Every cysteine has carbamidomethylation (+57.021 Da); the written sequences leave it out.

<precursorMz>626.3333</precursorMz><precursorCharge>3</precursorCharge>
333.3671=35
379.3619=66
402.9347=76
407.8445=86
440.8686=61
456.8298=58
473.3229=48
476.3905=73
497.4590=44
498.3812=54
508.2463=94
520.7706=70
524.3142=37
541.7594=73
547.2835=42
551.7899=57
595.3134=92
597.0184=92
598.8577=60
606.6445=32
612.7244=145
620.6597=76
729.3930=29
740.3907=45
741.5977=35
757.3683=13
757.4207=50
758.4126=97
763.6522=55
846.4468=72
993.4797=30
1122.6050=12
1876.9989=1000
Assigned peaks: y(5) at 547.2835, y(7) at 757.4207, y(14)^2+ at 846.4468, b(13)^2+ at 758.4126, y(7)-17 at 740.3907, b(9)-18^2+ at 551.7899, prec-17^3+ at 620.6597, prec at 1876.9989
Peptide: ANWKLDYTKPLANQSK
Estimated confidence: very likely
Modified residues: none
Mass error: -3.3 ppm
Intensity explained: 49%
Backbone bonds with an ion: 4 of 15
Protein: TonB-dependent receptor (CCNA_00858, A0A0H3C6P3)
Order taken from the database: A1-N2, W3-K9, P10-L11, A12-N13, Q14-K16

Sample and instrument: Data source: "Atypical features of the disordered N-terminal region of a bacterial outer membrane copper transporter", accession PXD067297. Sample: Caulobacter vibrioides NA1000. Conditions of this sample: strain: NA1000; medium: PYE. Proteins were cut into peptides with trypsin. Acquisition instrument: timsTOF Pro.